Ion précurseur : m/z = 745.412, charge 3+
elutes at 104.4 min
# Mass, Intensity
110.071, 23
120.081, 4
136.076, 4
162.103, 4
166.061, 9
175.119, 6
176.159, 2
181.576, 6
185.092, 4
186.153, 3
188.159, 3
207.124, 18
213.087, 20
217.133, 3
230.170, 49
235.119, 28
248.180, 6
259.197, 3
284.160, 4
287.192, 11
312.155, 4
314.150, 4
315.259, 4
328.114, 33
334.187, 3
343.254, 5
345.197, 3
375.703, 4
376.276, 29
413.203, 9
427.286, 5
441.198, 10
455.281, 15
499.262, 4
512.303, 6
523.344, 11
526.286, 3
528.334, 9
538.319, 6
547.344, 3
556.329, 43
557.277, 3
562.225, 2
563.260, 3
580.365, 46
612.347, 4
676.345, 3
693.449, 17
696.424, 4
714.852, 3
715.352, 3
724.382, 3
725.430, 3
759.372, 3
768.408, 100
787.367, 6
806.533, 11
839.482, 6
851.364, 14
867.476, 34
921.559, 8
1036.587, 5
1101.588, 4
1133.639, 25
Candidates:
- [TMT6plex]-GPATPDVPHPDDLIGFK[TMT6plex] (0.99)
Chemical formula: C97[13C]8H162N22[15N]2O29
Share of listed intensity explained: 82%
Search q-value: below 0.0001
Residues whose order the peaks leave open: P2-A3, P5-D6, P8-H9
Fragment annotation:
- 376.276: y1
- 523.344: y2
- 580.365: y3
- 693.449: y4
- 806.533: y5
- 921.559: y6
- 1036.587: y7
- 1133.639: y8
- 287.192: b1
- 455.281: b3
- 556.329: b4
- 768.408: b6
- 867.476: b7
- 1101.588: b9
- 714.852: b12(2+)
- 538.319: b4-H2O
- 259.197: a1
- 427.286: a3
- 528.334: a4
- 839.482: a7
- 185.092: internal PD-CO
- 207.124: internal PH-CO
- 213.087: internal PD
- 235.119: internal PH
- 312.155: internal PDV
- 328.114: internal PDD
- 334.187: internal VPH
- 413.203: internal TPDV
- 441.198: internal PDDL
- 562.225: internal PHPDD
- 110.071: H immonium
- 120.081: F immonium
- 230.170: intact tag
- 715.352: b12(2+) iso1

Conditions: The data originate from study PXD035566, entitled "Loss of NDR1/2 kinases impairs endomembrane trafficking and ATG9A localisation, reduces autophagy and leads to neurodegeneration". The sample was sourced from Mus musculus. The proteins underwent trypsin digestion. Spectra were acquired by HCD fragmentation; the instrument was Orbitrap Eclipse.